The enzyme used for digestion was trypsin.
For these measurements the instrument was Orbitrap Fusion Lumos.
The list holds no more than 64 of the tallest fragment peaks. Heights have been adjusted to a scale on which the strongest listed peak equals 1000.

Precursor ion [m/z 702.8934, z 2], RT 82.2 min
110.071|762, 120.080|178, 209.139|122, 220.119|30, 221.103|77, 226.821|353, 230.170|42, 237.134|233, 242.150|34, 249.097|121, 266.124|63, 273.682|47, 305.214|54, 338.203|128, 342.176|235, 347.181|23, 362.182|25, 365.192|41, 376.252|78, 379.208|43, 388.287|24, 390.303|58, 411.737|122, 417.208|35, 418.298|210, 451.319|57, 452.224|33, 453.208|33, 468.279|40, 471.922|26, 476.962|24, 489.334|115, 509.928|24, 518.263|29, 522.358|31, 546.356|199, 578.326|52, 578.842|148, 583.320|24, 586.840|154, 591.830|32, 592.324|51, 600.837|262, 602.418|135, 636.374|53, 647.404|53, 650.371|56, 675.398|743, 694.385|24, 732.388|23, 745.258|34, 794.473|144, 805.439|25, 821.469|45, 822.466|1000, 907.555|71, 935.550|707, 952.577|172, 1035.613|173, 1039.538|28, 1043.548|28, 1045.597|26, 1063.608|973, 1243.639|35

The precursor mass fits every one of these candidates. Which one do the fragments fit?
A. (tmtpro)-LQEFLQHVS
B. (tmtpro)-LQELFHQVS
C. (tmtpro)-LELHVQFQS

Which one? A, (tmtpro)-LQEFLQHVS. Matched b and y ions by option: 10 for A, 6 for B and 2 for C.

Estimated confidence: 0.99
Matched peaks: Imm-H (110.07), Imm-F (120.08), internal HV-CO (209.14), internal HV (237.13), internal LQ (242.15), internal QH (266.12), intact tag (305.21), y3 (342.18), internal QHV (365.19), internal LQH (379.21), a1 (390.30), b1 (418.30), y4-H2O (452.22), y4-NH3 (453.21), internal QEFL (518.26), b2 (546.36), y5 (583.32), b7-H2O++ (591.83), b7-NH3++ (592.32), b7++ (600.84), a3 (647.40), b8++ (650.37), b3 (675.40), prec-NH3++ (694.39), a4 (794.47), b4-NH3 (805.44), b4 (822.47), a5 (907.56), b5 (935.55), a6 (1035.61), b6-H2O (1045.60), b6 (1063.61)